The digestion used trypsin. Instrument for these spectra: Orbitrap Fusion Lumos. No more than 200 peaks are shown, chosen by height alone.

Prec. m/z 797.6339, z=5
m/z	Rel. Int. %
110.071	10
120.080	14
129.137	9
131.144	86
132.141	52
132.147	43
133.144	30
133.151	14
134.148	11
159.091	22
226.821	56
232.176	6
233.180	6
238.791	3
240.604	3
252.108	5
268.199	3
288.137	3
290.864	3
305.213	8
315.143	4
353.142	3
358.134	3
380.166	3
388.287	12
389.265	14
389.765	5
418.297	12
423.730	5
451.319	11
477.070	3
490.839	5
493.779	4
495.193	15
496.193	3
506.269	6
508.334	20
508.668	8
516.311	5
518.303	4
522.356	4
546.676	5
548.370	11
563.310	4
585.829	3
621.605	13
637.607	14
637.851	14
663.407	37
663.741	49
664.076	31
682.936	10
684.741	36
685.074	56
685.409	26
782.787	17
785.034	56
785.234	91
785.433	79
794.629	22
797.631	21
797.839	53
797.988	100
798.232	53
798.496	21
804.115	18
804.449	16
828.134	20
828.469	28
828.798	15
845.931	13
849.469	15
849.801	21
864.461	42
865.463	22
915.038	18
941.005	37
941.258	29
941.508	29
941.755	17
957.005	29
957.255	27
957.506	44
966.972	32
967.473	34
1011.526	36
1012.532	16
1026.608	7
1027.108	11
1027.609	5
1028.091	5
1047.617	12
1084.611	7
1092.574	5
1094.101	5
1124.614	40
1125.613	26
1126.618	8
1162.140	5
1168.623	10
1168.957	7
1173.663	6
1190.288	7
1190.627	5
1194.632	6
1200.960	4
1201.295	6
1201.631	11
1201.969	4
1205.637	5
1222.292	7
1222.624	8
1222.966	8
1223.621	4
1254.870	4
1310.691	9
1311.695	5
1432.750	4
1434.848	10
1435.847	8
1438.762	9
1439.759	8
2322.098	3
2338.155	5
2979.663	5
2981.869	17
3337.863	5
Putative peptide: (+304.21)-ITESEFLWQHNQDPM(+15.99)AVDK(+304.21)LAEGIRK(+304.21) (probable)
Modified residues: a TMTpro tag on the N-terminus, oxidation on M15, a TMTpro tag on K19 and a TMTpro tag on K26 | Molecular formula: C159[13C]21H286N40[15N]6O52S | Monoisotopic mass: 3983.1397 Da | Precursor error: -1.6 ppm | Observed mass: 3983.133 Da | Order taken from the database: T2-E5, H10-D13, P14-V17, K19-E22, G23-R25
Peak annotations: 110.071 immonium H; 120.080 immonium F; 129.137 reporter; 131.144 reporter; 132.141 reporter; 132.147 reporter; 133.144 reporter; 133.151 reporter; 134.148 reporter; 159.091 immonium W; 305.213 intact tag; 358.134 int NQD; 380.166 int QHN; 389.265 y4++; 389.765 y4++ isotope; 418.297 b1; 451.319 y1; 495.193 int HNQD; 496.193 int HNQD isotope; 508.334 y8+++; 508.668 y8+++ isotope; 546.676 y9+++; 684.741 y13+++; 685.074 y13+++ isotope; 685.409 y13+++ 2nd isotope; 797.631 precursor^5; 797.839 precursor^5 isotope; 849.469 y17+++; 849.801 y17+++ isotope; 864.461 b5; 865.463 b5 isotope; 966.972 b13++; 967.473 b13++ isotope; 1011.526 b6; 1012.532 b6 isotope; 1026.608 y13++; 1027.108 y13++ isotope; 1027.609 y13++ 2nd isotope; 1124.614 b7; 1125.613 b7 isotope; 1126.618 b7 2nd isotope; 1310.691 b8; 1311.695 b8 isotope; 1438.762 b9; 1439.759 b9 isotope